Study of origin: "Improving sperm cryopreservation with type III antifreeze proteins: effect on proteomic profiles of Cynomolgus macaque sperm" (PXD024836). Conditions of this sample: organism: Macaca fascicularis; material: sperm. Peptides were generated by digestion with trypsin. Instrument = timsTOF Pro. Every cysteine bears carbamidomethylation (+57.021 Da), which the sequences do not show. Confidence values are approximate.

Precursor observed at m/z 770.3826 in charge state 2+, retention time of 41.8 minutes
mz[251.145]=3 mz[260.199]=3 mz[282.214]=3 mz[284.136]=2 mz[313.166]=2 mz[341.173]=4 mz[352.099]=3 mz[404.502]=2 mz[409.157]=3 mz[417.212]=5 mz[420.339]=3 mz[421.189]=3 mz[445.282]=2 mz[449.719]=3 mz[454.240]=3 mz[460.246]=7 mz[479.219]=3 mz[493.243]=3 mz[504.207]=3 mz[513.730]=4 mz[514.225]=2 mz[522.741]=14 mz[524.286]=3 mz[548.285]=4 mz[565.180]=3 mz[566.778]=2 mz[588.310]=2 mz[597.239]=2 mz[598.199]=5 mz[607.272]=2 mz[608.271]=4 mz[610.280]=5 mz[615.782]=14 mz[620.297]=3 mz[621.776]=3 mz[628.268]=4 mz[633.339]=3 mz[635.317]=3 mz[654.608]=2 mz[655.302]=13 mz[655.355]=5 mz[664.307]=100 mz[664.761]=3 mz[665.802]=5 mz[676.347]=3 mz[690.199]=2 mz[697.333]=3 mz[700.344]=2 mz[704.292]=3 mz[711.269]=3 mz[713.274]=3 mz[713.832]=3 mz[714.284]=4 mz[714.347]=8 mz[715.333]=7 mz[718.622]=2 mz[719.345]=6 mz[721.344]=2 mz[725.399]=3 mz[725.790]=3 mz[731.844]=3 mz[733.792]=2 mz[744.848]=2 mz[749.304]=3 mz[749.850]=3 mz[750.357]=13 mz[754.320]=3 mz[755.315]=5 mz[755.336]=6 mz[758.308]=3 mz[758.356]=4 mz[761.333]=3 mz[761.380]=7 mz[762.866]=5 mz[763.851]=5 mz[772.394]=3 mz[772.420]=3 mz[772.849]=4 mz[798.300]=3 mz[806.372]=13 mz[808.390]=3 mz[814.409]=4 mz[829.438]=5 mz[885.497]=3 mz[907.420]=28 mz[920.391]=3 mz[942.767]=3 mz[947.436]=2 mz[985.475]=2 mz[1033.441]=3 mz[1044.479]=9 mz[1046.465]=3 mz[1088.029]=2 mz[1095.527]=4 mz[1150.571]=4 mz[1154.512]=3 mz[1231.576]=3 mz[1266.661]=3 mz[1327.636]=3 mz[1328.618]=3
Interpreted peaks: [(460.25, "y4"), (588.31, "y5 +Q"), (719.35, "y6 +M"), (806.37, "y7 +S"), (907.42, "y8 +T"), (1044.48, "y9 +H"), (522.74, "y9 2+"), (615.78, "y10 2+ +W"), (664.31, "y11 2+ +P"), (713.83, "y12 2+ +V"), (633.34, "b5"), (514.23, "y9-NH3 2+"), (607.27, "y10-NH3 2+"), (655.30, "y11-H2O 2+"), (282.21, "a3"), (761.38, "p-H2O 2+"), (284.14, "int(PW)")]
Peptide: IVPWHTSMQVADR
P(correct): 99%
Modifications: none
Monoisotopic mass: 1538.7664 Da
Measured neutral mass: 1538.751 Da
Cleavage: one end was not made by the enzyme